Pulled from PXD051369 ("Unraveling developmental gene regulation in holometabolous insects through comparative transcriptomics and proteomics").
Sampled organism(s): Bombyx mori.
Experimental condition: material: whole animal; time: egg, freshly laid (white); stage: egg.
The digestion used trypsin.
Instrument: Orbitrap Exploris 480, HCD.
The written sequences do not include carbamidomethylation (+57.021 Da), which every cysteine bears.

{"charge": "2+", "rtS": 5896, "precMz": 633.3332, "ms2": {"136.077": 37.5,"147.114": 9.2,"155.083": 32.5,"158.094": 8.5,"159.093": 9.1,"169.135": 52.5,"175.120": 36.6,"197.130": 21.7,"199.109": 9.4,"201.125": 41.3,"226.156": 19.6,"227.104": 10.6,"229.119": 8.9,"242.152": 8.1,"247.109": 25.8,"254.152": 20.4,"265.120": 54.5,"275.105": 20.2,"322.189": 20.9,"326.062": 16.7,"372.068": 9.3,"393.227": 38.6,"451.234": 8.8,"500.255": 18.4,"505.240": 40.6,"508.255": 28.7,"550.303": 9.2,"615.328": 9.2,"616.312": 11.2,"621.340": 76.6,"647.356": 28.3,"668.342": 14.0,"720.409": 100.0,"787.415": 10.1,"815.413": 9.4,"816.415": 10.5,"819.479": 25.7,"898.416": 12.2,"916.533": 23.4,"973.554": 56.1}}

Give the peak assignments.
175.120: y(1) | 393.227: y(3) | 508.255: y(4) | 621.340: y(5) | 720.409: y(6) | 819.479: y(7) | 916.533: y(8) | 973.554: y(9) | 158.094: y(1)-NH3 | 275.105: b(2)-H2O | 265.120: a(2) | 155.083: GP internal | 169.135: PV-CO internal | 197.130: PV internal | 201.125: ID-CO internal | 229.119: ID internal | 254.152: GPV internal | 136.077: imm Y

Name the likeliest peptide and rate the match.
EYGPVVIDFAR (confident)

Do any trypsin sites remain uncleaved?
None present.

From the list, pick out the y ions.
y1, y3, y4, y5, y6, y7, y8 and y9.

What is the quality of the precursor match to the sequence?
Theory gives m/z 633.3299; the error is then +5.3 ppm.

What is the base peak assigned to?
m/z 720.409 is due to y(6), that is, the last 6 residues (VIDFAR), charge 1+.